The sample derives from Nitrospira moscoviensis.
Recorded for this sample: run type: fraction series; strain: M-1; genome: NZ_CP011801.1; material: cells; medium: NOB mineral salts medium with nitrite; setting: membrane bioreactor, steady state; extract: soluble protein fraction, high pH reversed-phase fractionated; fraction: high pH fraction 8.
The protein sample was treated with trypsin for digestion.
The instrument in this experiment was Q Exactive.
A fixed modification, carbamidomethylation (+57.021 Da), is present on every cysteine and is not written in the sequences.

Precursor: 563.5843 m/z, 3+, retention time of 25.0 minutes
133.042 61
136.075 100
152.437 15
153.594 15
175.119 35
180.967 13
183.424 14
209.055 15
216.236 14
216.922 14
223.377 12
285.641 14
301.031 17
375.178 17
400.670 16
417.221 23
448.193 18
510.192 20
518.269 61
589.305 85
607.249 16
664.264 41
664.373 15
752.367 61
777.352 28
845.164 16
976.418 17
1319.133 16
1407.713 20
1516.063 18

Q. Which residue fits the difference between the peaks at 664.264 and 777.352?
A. Peak-to-peak difference 113.088; matches leucine or isoleucine (L/I), residue mass 113.084.

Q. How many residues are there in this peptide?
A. 14 residues.

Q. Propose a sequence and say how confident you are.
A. {"GPHQEDICYATQNR": "firm, 99%"}

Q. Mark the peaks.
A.
mz,ion
175.119,y1
417.221,y3
518.269,y4
589.305,y5
752.367,y6
664.264,b6
777.352,b7
448.193,y7-NH3^2
510.192,int. HQED
607.249,int. PHQED
133.042,Imm-C(cam)
136.075,Imm-Y

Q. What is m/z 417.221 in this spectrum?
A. The signal at m/z 417.221 is annotated y3: the last 3 residues (QNR), charge 1+.

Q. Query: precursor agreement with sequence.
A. The computed m/z is 563.5864; the error is therefore -3.7 ppm.

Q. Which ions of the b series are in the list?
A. b6 and b7.

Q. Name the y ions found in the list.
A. y1, y3, y4, y5 and y6.